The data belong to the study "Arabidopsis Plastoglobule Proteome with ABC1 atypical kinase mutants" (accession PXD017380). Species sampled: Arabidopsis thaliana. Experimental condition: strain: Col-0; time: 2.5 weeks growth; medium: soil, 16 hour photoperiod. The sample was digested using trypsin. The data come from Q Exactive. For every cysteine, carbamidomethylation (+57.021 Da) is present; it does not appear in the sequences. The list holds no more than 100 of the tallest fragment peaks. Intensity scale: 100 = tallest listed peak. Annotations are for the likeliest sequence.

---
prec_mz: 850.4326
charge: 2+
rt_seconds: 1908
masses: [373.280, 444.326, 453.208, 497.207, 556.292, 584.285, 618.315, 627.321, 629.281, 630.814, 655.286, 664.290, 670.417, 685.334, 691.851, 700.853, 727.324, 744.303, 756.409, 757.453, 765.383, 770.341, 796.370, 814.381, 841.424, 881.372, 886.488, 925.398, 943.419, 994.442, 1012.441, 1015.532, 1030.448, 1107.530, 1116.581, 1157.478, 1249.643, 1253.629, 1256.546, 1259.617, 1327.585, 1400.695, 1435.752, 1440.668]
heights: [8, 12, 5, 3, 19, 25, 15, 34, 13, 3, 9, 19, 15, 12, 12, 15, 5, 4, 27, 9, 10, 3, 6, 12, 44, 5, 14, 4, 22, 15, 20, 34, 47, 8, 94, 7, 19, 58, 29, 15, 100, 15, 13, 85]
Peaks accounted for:
ion	m/z
y3 +IIK	373.280
y4 +A	444.326
y6 +PE	670.417
y7 +S	757.453
y8 +E	886.488
y9 +E	1015.532
y10 +T	1116.581
y11 +H	1253.629
y11^2	627.321
y12 +F	1400.695
y12^2	700.853
y13^2 +E	765.383
b5	584.285
b6 +T	685.334
b7 +E	814.381
b8 +E	943.419
b9 +S	1030.448
b11 +PE	1256.546
b12 +A	1327.585
b12^2	664.290
b13 +I	1440.668
y11-18^2	618.315
y12-18^2	691.851
b7-18	796.370
b8-18	925.398
b9-18	1012.441
b12-18^2	655.286
a5	556.292
precursor-18^2	841.424
Candidate: GIEFHTEESPEAIIK
Estimated confidence: 99%
Other candidates: none in contention
Modifications: none | Calculated monoisotopic mass: 1698.8465 Da | Precursor mass error: +2.5 ppm | Explained intensity: 84% | Bond coverage: 11 of 14 | Order taken from the database: G1-I2, P10-E11, I14-K15